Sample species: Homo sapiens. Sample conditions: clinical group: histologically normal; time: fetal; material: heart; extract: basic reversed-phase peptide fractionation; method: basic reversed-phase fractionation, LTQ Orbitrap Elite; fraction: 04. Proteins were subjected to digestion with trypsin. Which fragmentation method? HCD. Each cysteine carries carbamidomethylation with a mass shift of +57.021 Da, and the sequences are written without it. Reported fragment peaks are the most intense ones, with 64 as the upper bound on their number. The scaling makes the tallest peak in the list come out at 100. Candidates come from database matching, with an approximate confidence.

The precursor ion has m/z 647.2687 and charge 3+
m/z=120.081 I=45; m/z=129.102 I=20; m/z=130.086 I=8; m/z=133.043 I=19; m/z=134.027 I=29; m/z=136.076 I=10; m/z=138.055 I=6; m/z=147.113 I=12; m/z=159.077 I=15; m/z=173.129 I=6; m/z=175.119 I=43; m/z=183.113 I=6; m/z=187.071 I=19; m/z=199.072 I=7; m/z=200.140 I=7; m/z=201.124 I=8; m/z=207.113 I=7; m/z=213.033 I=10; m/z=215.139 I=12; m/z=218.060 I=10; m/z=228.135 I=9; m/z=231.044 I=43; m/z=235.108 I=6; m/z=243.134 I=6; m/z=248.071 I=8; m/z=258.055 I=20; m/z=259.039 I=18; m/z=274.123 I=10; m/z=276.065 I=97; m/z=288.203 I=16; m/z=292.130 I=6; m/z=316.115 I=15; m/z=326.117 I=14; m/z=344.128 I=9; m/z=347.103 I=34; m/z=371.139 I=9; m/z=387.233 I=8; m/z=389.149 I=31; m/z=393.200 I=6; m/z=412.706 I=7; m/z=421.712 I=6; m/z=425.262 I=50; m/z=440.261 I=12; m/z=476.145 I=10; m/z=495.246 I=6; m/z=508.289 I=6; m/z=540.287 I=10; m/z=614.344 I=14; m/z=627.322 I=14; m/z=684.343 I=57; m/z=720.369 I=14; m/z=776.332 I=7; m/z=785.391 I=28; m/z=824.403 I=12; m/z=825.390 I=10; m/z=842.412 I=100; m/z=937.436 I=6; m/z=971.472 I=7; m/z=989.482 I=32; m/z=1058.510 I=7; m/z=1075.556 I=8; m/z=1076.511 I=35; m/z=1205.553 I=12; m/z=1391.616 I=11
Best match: CN(deam)LCGEESFGTGSDHLR
Certainty: very high, 99%
Modified residues: deamidation on N2
Mass error: +0.3 ppm
Species: Homo sapiens
Assigned peaks: {"immonium F": 120.081, "a1": 133.043, "internal GT": 159.077, "y1": 175.119, "internal GE": 187.071, "internal SF-CO": 207.113, "internal CG": 218.060, "internal SF": 235.108, "a2": 248.071, "b2-H2O": 258.055, "b2-NH3": 259.039, "internal LC": 274.123, "b2": 276.065, "y2": 288.203, "internal SFG": 292.130, "internal GEE": 316.115, "internal CGE": 347.103, "b3-H2O": 371.139, "b3": 389.149, "y7 2+": 393.200, "y8-H2O 2+": 412.706, "y8 2+": 421.712, "y3": 425.262, "internal CGEE": 476.145, "y9 2+": 495.246, "y4": 540.287, "y5": 627.322, "y6": 684.343, "y14 2+": 776.332, "y7": 785.391, "y8-H2O": 824.403, "y8-NH3": 825.390, "y8": 842.412, "y9-H2O": 971.472, "y9": 989.482, "y10-H2O": 1058.510, "y10": 1076.511, "y11": 1205.553, "y13": 1391.616}